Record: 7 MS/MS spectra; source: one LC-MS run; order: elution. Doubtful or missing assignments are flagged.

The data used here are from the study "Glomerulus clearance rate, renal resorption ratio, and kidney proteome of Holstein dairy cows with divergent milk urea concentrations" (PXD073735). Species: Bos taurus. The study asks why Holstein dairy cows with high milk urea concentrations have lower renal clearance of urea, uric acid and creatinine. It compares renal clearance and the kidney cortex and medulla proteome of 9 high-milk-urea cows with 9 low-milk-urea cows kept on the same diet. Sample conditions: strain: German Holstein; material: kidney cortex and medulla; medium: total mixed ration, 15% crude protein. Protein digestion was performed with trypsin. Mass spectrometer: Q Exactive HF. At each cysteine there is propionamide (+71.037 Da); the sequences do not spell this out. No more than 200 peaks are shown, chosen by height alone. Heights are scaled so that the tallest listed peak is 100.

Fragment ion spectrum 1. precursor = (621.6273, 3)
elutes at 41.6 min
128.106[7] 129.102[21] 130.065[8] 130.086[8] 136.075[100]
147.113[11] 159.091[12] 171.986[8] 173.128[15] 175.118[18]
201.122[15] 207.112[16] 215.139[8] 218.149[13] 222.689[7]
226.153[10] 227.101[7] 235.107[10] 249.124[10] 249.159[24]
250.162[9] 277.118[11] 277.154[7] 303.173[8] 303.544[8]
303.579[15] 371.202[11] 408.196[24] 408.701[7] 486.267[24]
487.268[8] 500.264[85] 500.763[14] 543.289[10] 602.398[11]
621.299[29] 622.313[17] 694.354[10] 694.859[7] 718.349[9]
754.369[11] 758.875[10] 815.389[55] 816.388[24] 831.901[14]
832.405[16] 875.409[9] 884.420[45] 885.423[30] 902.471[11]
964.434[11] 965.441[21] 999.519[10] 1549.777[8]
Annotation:
mz,ion
147.113,y1
218.149,y2
815.389,y7
408.196,y7²⁺
486.267,b4
884.420,b7
129.102,y1-H2O
130.086,y1-NH3
201.122,y2-NH3
621.299,precursor³⁺
227.101,internal PE
136.075,imm. Y
159.091,imm. W
408.701,y7²⁺ M+1
487.268,b4 M+1
816.388,y7 M+1
885.423,b7 M+1
First choice: IRTDPWDYPENQEAK at M+1
Confidence in the match: high, 90%

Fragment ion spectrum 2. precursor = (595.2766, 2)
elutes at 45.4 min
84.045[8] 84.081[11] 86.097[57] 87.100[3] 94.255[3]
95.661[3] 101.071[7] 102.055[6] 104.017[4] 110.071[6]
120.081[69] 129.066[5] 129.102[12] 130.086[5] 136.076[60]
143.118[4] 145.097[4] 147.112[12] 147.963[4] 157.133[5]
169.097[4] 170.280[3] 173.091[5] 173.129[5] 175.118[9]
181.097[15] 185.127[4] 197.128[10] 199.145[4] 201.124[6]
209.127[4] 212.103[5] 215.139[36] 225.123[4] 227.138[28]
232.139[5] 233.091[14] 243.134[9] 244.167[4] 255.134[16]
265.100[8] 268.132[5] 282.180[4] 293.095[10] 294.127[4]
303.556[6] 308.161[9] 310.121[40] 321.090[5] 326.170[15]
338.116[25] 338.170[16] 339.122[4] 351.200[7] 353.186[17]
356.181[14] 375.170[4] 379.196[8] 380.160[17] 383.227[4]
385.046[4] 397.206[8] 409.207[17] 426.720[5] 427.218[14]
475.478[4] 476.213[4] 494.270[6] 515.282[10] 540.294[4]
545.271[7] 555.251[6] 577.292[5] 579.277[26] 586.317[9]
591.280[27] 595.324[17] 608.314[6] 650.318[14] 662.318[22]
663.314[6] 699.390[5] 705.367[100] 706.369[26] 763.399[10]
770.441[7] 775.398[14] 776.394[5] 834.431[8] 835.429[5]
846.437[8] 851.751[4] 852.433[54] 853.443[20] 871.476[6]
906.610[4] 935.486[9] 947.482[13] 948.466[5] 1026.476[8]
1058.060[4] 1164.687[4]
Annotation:
mz,ion
175.118,y1
232.139,y2
494.270,y4
608.314,y5
705.367,y6
353.186,y6²⁺
852.433,y7
426.720,y7²⁺
1026.476,y8
338.116,b2
591.280,y5-NH3
310.121,a2
120.081,imm. F
136.076,imm. Y
339.122,b2 M+1
706.369,y6 M+1
853.443,y7 M+1
First choice: YCFPNYVGR
Confidence in the match: very high, 99%

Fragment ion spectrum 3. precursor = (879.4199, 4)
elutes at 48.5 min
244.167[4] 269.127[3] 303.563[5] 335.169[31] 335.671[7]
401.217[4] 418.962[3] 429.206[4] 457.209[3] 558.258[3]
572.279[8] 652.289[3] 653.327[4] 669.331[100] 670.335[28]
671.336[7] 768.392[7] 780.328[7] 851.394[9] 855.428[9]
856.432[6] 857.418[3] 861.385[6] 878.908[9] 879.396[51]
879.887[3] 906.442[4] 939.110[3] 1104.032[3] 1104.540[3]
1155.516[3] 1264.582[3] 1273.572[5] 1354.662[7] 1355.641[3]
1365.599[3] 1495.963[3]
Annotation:
mz,ion
401.217,y3
572.279,y5
669.331,y6
335.169,y6²⁺
768.392,y7
855.428,y8
1354.662,y13
906.442,y17²⁺
457.209,b5
558.258,b6
1273.572,b25²⁺
653.327,b7-H2O
1264.582,b25-H2O²⁺
429.206,a5
335.671,y6²⁺ M+1
670.335,y6 M+1
671.336,y6 M+2
856.432,y8 M+1
First choice: NADGVTLM[Oxidation]GINQTGDQASQNKPSSDLSVPGNPER at M+1
Confidence in the match: high, 85%

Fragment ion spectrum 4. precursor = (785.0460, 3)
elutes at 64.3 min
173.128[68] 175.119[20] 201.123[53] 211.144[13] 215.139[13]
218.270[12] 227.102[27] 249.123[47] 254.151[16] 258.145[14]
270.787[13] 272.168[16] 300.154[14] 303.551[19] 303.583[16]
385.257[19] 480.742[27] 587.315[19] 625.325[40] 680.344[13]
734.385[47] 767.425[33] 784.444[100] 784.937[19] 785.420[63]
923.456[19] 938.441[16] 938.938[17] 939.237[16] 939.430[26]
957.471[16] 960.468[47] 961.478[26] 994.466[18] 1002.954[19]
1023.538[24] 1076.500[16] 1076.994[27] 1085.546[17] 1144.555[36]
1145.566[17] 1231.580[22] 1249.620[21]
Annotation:
mz,ion
175.119,y1
272.168,y2
385.257,y3
587.315,y5
734.385,y6
960.468,y8
480.742,y8²⁺
1144.555,y10
1231.580,y11
680.344,y12²⁺
938.441,y16²⁺
1002.954,y17²⁺
1076.500,y18²⁺
201.123,b2
994.466,y17-NH3²⁺
173.128,a2
211.144,internal LP
227.102,internal PE
258.145,internal EK
938.938,y16²⁺ M+1
961.478,y8 M+1
1076.994,y18²⁺ M+1
1145.566,y10 M+1
First choice: SLFESWNEKSPSPEFSDLPR at M+1
Confidence in the match: very high, 99%

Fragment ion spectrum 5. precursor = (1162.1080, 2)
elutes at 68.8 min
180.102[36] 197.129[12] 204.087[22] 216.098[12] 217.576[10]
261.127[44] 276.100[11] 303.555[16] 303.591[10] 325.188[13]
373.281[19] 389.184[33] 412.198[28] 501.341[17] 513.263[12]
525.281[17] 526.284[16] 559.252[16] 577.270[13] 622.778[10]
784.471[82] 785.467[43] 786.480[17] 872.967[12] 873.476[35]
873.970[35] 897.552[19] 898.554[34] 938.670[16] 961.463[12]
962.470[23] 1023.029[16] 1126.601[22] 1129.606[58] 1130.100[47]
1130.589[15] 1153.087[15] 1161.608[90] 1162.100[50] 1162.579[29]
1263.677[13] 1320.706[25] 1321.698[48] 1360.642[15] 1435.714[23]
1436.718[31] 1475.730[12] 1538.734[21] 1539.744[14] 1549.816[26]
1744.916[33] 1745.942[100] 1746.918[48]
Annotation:
mz,ion
373.281,y3
501.341,y4
784.471,y6
897.552,y7
1126.601,y9
1263.677,y10
1320.706,y11
1435.714,y12
1744.916,y15
872.967,y15²⁺
261.127,b2
389.184,b3
577.270,b5
197.129,b2-CH4SO
325.188,b3-CH4SO
513.263,b5-CH4SO
559.252,b5-H2O
1360.642,b13-CH4SO
412.198,internal PWQ
525.281,internal LPWQ
526.284,internal LPWQ M+1
785.467,y6 M+1
873.476,y15²⁺ M+1
873.970,y15²⁺ M+2
898.554,y7 M+1
1321.698,y11 M+1
1436.718,y12 M+1
First choice: LM[Oxidation]QSTPVIDGHNDLPWQLLK at M+2
Confidence in the match: high, 85%
Close rivals: LM[Oxidation]QSTPVIDGHN[Deamidated]DLPWQLLK at M+1 [very low, 10%]
The 1 Da shift has two readings: isotope or deamidation.

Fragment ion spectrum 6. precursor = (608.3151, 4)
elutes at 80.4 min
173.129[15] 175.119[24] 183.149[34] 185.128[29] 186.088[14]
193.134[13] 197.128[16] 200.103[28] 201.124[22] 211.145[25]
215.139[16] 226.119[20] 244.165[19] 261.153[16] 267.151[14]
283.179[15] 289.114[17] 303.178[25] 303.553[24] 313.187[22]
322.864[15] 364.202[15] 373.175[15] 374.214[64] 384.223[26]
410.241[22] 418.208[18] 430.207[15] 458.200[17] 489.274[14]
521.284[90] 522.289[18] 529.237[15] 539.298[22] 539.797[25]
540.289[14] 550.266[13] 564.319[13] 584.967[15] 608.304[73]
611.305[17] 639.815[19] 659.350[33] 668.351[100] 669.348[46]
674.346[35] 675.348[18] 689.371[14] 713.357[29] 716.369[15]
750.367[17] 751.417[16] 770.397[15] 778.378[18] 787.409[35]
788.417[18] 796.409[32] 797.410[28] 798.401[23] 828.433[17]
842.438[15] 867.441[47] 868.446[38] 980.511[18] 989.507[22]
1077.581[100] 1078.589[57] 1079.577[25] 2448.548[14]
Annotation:
mz,ion
175.119,y1
303.178,y3
374.214,y4
521.284,y5
668.351,y6
796.409,y7
867.441,y8
1077.581,y10
539.298,y10²⁺
185.128,b2
313.187,b3
384.223,b4
659.350,b7
787.409,b9
713.357,b8-NH3
173.129,internal LS-CO
183.149,internal PL-CO
200.103,internal QA
201.124,internal LS
211.145,internal PL
289.114,internal SSN
410.241,internal PLAQ
522.289,y5 M+1
539.797,y10²⁺ M+1
788.417,b9 M+1
797.410,y7 M+1
868.446,y8 M+1
1078.589,y10 M+1
First choice: AIQAFGAAGLSSNYPLAQFFAGAR at M+2
Confidence in the match: high, 85%
Close rivals: AIQAFGAAGLSSN[Deamidated]YPLAQFFAGAR at M+1 [very low, 10%]
The 1 Da shift has two readings: isotope or deamidation.

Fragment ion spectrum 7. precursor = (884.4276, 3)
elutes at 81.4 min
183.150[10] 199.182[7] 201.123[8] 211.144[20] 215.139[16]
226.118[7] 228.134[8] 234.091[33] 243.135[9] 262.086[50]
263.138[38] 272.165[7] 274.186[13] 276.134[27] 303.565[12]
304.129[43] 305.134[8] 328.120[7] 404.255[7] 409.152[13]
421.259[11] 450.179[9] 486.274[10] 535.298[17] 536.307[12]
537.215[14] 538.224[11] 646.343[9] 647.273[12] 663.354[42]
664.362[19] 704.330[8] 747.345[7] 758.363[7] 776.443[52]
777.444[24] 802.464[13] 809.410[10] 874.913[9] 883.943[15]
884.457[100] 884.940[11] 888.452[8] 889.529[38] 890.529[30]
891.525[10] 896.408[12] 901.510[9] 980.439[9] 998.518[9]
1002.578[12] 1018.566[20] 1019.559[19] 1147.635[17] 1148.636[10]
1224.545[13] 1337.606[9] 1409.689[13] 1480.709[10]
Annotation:
mz,ion
274.186,y2
421.259,y3
535.298,y4
663.354,y5
776.443,y6
889.529,y7
1018.566,y8
262.086,b2
409.152,b3
537.215,b4
747.345,b6
646.343,y5-NH3
1337.606,b11-H2O
234.091,a2
183.150,internal PL-CO
211.144,internal PL
215.139,internal EI-CO
226.118,internal QP
243.135,internal EI
276.134,internal FQ
450.179,internal CFQ
486.274,internal FQPL
664.362,y5 M+1
777.444,y6 M+1
890.529,y7 M+1
891.525,y7 M+2
First choice: SCFQPLFQFADM[Oxidation]QEIIQNFVR at M+3
Confidence in the match: moderate, 80%
Close rivals: SCFQPLFQFADM[Oxidation]Q[Deamidated]EIIQNFVR at M+2 [very low, 15%]
The 1 Da shift has two readings: isotope or deamidation.